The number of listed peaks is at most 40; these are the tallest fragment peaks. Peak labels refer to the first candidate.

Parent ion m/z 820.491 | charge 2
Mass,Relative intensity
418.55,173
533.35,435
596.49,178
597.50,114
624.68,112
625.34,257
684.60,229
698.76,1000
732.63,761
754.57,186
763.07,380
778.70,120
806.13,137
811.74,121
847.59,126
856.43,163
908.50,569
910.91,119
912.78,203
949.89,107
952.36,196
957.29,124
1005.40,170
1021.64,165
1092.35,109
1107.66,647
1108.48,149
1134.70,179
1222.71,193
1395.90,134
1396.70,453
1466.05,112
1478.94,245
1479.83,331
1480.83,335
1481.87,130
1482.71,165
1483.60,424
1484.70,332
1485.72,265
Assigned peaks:
b(2)	533.35
y(6)	732.63
precursor-H2O²⁺	811.74
y(7)	847.59
b(5)	908.50
b(6)	1021.64
y(9)	1107.66
y(9) iso1	1108.48
b(7)	1134.70
y(10)	1222.71
Proposed peptide: [TMTpro]-LDFLDILLFAR
Reliability: 99%
Mods: a TMTpro tag on the N-terminus
Chemical formula: C73[13C]7H127N15[15N]2O19
Theoretical neutral mass: 1638.9670 Da
Intensity explained: 32%
Backbone bonds with an ion: 6 of 10
Neutral mass: 1638.967 Da

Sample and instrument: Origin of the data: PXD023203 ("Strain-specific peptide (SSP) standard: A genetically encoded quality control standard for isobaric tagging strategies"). Sample from Mus musculus. Cleaved with trypsin. The spectra come from Orbitrap Eclipse, and fragmentation was by CID. Fragment masses are of low resolution, good to about 0.5 m/z.